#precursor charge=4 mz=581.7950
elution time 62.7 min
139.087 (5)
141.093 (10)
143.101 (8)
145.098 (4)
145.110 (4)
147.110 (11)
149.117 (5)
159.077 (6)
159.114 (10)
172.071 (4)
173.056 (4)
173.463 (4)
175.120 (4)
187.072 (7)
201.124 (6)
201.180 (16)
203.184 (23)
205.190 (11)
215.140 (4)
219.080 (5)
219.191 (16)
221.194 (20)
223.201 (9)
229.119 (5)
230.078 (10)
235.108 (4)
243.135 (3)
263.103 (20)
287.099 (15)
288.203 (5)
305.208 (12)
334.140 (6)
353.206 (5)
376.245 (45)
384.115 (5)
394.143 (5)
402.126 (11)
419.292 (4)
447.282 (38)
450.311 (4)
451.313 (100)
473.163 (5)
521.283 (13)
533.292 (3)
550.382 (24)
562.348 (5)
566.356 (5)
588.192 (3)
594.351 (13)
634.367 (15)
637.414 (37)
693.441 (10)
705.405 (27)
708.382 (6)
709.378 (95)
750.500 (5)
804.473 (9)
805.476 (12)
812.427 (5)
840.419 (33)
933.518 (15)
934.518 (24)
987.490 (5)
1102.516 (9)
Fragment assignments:
  451.313 y1
  550.382 y2
  637.414 y3
  750.500 y4
  376.245 b1
  447.282 b2
  594.351 b3
  709.378 b4
  840.419 b5
  987.490 b6
  1102.516 b7
  419.292 a2
  566.356 a3
  812.427 a5
  159.077 int DA-CO
  172.071 int GGG
  173.056 int DG
  187.072 int DA
  201.124 int IS
  230.078 int DGG
  235.108 int FD-CO
  263.103 int FD
  287.099 int DGGG
  394.143 int FDM
  305.208 tag ion
Possible identities:
1. [iTRAQ8plex]-AAFDMFDADGGGDISVK[iTRAQ8plex] (confident, 99%)
Formula: C88[13C]14H158N24[15N]2O33S; Bond coverage: 11 of 16; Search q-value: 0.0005; Observed mass: 2323.151 Da
Likely also present: [iTRAQ8plex]-SELAVEILEK[iTRAQ8plex] (3+), giving b2 521.283, b3 634.367, y3 693.441, b4 705.405, b5 804.473, b6 933.518

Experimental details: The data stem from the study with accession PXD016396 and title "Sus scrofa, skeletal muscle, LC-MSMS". Sample source (organism): Sus scrofa domesticus. Sample conditions: run type: fraction series; strain: Duroc x Landrace x Large White crossbred; material: longissimus dorsi skeletal muscle; multiplexed diets: control (1.31% lysine), lysine deficiency (0.83% lysine), lysine rescue, pooled reference; fraction: 10. Proteins were proteolysed with trypsin. Peptides were fragmented with HCD and the spectra were recorded on Orbitrap Fusion.